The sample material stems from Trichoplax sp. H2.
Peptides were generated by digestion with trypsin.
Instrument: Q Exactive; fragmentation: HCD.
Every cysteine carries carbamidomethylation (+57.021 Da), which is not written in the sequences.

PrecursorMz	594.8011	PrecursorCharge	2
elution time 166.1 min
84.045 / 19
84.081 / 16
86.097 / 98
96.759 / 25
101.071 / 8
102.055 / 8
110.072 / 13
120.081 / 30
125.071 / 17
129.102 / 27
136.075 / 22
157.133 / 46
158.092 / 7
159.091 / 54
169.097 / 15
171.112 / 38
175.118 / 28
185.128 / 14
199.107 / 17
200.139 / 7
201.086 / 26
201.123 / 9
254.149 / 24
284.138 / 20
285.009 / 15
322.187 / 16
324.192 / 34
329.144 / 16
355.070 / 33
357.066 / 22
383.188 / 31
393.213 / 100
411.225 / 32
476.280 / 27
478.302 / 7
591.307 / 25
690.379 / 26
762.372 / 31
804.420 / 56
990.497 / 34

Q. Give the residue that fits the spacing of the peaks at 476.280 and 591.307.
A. Taking the difference yields 115.027, in agreement with aspartate (D), residue mass 115.027.

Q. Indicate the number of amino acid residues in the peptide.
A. 10 residues long.

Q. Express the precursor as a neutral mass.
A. 1187.588 Da. Working: subtract the proton mass 1.00728 from the m/z, then multiply by 2.

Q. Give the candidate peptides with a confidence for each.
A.
* TPWNVDTLSR (0.99)

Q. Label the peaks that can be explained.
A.
  86.10 imm L/I
  158.09 y1-NH3
  159.09 imm W
  171.11 a2
  175.12 y1
  199.11 b2
  329.14 internal NVD
  476.28 y4
  591.31 y5
  690.38 y6
  804.42 y7
  990.50 y8

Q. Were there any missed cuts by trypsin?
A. None.